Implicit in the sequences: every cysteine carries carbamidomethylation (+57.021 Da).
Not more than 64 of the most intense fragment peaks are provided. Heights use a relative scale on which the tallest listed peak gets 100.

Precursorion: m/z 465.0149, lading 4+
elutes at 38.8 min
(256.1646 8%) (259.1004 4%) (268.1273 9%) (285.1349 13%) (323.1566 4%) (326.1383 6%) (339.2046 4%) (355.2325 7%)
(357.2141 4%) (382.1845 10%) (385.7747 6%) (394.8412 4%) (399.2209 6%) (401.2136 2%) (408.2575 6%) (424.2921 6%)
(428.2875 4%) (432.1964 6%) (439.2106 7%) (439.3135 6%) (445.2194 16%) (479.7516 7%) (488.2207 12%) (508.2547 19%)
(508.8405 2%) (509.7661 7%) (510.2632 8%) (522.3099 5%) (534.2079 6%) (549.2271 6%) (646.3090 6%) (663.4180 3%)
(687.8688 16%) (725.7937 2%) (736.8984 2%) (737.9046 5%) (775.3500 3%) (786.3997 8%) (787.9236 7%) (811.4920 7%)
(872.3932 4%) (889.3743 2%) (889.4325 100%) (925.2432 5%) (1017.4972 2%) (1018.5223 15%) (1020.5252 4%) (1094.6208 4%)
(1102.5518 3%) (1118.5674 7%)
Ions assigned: 889.43 [y7]; 508.25 [y4]; 445.22 [y7(2+)]; 382.18 [int(PFH)]; 256.16 [int(VGV)]; 355.23 [int(VGVV)]; 1118.57 [y9]; 428.29 [int(VVTK)]; 872.39 [y7-NH3]; 323.16 [y5(2+)]; 357.21 [int(TVGV)]; 775.35 [y6-NH3]; 736.90 [y13(2+)]
Top hit: GILTVGVVTKPFHFEGR (90%)
PTMs: none | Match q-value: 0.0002 | From protein: Cell division protein FtsZ (ftsZ, B8H080) | Precursor neutral mass: 1856.030 Da

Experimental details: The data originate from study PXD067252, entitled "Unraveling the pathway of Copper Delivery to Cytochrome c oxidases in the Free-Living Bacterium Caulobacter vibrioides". The sample under study is from Caulobacter vibrioides NA1000. Recorded for this sample: strain: NA1000; material: whole cells. The peptides come from proteins digested with trypsin. Measurements were performed with timsTOF Pro as the instrument.